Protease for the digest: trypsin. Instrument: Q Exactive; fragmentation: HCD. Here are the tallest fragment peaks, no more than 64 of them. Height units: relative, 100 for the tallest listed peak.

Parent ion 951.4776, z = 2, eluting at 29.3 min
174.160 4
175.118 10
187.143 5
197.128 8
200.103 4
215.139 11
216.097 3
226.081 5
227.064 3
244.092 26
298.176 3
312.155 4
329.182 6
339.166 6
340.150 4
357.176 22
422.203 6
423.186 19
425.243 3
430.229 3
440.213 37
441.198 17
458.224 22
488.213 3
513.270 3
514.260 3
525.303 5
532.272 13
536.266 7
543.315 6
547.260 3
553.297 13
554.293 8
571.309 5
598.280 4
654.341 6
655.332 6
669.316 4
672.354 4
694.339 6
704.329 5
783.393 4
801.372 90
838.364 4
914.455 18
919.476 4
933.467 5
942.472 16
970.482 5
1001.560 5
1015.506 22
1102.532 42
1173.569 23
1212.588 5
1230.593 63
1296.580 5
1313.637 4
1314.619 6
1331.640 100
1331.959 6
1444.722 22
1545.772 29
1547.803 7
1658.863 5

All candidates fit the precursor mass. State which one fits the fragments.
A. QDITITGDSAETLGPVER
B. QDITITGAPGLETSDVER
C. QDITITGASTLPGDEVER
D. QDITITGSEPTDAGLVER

C, i.e. QDITITGASTLPGDEVER.

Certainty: 99%
Matched peaks: {"y1": 175.118, "internal IT-CO": 187.143, "internal IT-H2O": 197.128, "internal IT": 215.139, "a2": 216.097, "b2-H2O": 226.081, "b2-NH3": 227.064, "b2": 244.092, "a3": 329.182, "b3-H2O": 339.166, "b3-NH3": 340.150, "b3": 357.176, "a4": 430.229, "b4-H2O": 440.213, "b4-NH3": 441.198, "b4": 458.224, "y4-H2O": 514.260, "y4": 532.272, "a5": 543.315, "b5-H2O": 553.297, "b5": 571.309, "b6-H2O": 654.341, "b6-NH3": 655.332, "b6": 672.354, "b8-NH3": 783.393, "y7": 801.372, "y8": 914.455, "prec-H2O++": 942.472, "b10-H2O": 970.482, "y9": 1015.506, "y10": 1102.532, "y11": 1173.569, "y12-H2O": 1212.588, "y12": 1230.593, "y13-H2O": 1313.637, "y13-NH3": 1314.619, "y13": 1331.640, "y14": 1444.722, "y15": 1545.772, "y16": 1658.863}